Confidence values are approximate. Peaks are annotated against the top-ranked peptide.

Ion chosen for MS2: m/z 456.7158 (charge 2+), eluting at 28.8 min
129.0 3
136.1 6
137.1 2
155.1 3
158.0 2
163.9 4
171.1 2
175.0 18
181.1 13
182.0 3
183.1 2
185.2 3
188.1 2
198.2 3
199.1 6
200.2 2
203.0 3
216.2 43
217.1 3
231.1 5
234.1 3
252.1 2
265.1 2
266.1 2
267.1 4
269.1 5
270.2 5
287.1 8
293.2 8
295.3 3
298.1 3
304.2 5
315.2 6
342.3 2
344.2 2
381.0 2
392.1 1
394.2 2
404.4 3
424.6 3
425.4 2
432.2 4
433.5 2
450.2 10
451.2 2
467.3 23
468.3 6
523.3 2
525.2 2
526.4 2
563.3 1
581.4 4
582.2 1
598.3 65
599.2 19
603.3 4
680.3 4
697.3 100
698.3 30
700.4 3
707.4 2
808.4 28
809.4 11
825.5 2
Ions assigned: 136.1 (immonium Y), 175.0 (y1), 188.1 (a2), 198.2 (b2-H2O), 199.1 (b2-NH3), 216.2 (b2), 298.1 (b3-NH3), 304.2 (y2), 315.2 (b3), 450.2 (y3-NH3), 451.2 (y3-NH3 isotope), 467.3 (y3), 468.3 (y3 isotope), 598.3 (y4), 599.2 (y4 isotope), 680.3 (y5-NH3), 697.3 (y5), 698.3 (y5 isotope), 808.4 (y6-NH3), 809.4 (y6-NH3 isotope), 825.5 (y6)
Rank 1: SQVMYER
Confidence: firm, 99%
Also possible: none close
Modifications: none
Elemental formula: C38H61N11O13S
Theoretical neutral mass: 911.4171 Da
Mass error: -0.1 ppm
Share of listed intensity explained: 74%
Precursor neutral mass: 911.417 Da
Order not fixed by the main ion series: none

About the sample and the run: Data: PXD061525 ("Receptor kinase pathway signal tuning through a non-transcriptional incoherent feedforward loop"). Species: Arabidopsis thaliana. The sample: treatment: CLE45 peptide; material: roots; dose: 20 nM; time: 3 h treatment; extract: anti-GFP immunoprecipitate, gel lane 15-250 kDa. The digestion used trypsin. The spectra were recorded on Orbitrap Fusion. Low-resolution MS/MS; allow 0.5 m/z on fragment masses.